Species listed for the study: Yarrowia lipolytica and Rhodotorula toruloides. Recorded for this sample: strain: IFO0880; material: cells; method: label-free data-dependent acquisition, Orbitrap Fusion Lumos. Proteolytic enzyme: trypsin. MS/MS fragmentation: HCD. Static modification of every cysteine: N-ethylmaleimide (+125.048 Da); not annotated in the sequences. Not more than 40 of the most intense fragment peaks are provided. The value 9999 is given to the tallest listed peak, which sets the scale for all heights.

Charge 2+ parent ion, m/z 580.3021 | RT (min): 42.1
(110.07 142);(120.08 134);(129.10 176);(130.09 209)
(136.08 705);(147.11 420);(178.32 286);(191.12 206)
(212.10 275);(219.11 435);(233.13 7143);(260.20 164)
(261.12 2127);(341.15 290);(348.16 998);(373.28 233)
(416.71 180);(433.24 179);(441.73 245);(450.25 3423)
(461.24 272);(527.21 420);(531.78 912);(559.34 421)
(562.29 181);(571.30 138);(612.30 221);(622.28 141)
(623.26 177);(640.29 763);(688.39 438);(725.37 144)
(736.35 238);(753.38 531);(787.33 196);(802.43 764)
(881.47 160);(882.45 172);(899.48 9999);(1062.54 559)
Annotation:
147.11 → y(1)
260.20 → y(2)
373.28 → y(3)
559.34 → y(5)
688.39 → y(6)
802.43 → y(7)
899.48 → y(8)
450.25 → y(8)^2
1062.54 → y(9)
531.78 → y(9)^2
261.12 → b(2)
787.33 → b(7)
129.10 → y(1)-H2O
130.09 → y(1)-NH3
881.47 → y(8)-H2O
882.45 → y(8)-NH3
441.73 → y(8)-NH3^2
233.13 → a(2)
571.30 → parent-H2O^2
212.10 → PN internal
341.15 → PNE internal
527.21 → PNEGE internal
640.29 → PNEGEL internal
136.08 → immonium Y
Candidate: PYPNEGELIK [99%]
Formula: C53H82N12O17 | Theoretical neutral mass: 1158.5921 Da | Mass error: -2.1 ppm | Cleavages seen: 8 of 9 | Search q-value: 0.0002 | Observed mass: 1158.590 Da | Order not shown by the fragments: G6-E7